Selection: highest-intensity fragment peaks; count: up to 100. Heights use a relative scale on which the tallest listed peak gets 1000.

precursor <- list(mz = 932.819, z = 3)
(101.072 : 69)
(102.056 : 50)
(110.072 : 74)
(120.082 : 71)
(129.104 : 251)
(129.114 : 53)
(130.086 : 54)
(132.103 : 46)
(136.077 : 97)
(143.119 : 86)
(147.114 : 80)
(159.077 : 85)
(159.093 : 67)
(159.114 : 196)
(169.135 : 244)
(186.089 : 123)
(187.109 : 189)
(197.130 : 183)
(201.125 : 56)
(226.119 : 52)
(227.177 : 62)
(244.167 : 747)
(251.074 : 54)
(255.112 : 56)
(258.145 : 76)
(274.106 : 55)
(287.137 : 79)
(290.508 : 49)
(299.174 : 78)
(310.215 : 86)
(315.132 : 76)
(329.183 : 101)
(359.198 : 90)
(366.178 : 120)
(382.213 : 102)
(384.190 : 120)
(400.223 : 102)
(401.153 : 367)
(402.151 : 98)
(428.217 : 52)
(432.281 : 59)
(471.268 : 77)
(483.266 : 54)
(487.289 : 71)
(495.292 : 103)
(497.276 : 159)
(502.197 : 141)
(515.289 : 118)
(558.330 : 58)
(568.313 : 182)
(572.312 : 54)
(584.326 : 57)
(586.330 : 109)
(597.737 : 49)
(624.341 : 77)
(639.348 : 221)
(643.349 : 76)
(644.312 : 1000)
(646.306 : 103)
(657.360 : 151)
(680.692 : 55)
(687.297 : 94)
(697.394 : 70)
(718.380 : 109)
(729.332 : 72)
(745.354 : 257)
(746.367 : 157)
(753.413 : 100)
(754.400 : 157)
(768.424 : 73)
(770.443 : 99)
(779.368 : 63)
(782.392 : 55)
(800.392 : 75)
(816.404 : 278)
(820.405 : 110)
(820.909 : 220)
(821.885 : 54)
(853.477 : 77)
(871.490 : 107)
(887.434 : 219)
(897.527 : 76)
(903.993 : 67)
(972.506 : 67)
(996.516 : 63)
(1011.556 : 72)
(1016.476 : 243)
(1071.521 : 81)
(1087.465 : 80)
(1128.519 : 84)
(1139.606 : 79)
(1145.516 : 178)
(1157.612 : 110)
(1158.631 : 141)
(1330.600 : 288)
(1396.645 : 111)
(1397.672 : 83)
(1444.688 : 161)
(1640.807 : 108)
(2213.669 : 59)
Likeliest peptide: SVASGIAALTTGQPVLGQEEAATPGMDPK (confidence 99%)
Modifications: none
Elemental formula: C119H198N32O43S
Bond coverage: 18 of 28
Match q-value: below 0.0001
Protein: Transcriptional regulator (C3Y92_04725, A0A4P6HHI4)
Measured neutral mass: 2795.435 Da
Residues the ladder does not order: S1-V2, S4-I6, T11-Q13, P14-L16, G17-Q18, P24-M26
Fragment annotation: 147.11 is y1 +K, 244.17 is y2 +P, 359.20 is y3 +D, 644.31 is y6 +PGM, 745.35 is y7 +T, 816.40 is y8 +A, 887.43 is y9 +A, 1016.48 is y10 +E, 1145.52 is y11 +E, 1330.60 is y13 +GQ, 820.41 is y16^2+ +PVL, 187.11 is b2 +SV, 258.15 is b3 +A, 515.29 is b6 +SGI, 586.33 is b7 +A, 657.36 is b8 +A, 770.44 is b9 +L, 871.49 is b10 +T, 1157.61 is b13 +TGQ, 129.10 is y1-18, 130.09 is y1-17, 384.19 is b5-18, 497.28 is b6-18, 568.31 is b7-18, 639.35 is b8-18, 853.48 is b10-18, 1011.56 is b12-18, 1139.61 is b13-18, 159.11 is a2, 487.29 is a6, 558.33 is a7, 159.08 is int AS, 169.14 is int PV-28, 186.09 is int GQ, 197.13 is int PV, 226.12 is int QP, 287.14 is int TGQ, 299.17 is int LGQ, 310.22 is int PVL, 315.13 is int GQE, 329.18 is int ASGI, 382.21 is int GQPV, 401.15 is int PGMD, 428.22 is int LGQE, 495.29 is int PVLGQ, 624.34 is int PVLGQE, 101.07 is Imm-Q, 102.06 is Imm-E

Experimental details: Conditions of this sample: material: cells; genotype: wild type; treatment: electron donor: methanol; dose: 20 mM; medium: sulfate basal medium with cobalt and vitamin B12; time: mid-exponential phase. Proteolytic enzyme: trypsin. MS/MS on Orbitrap Exploris 480, fragmentation by HCD.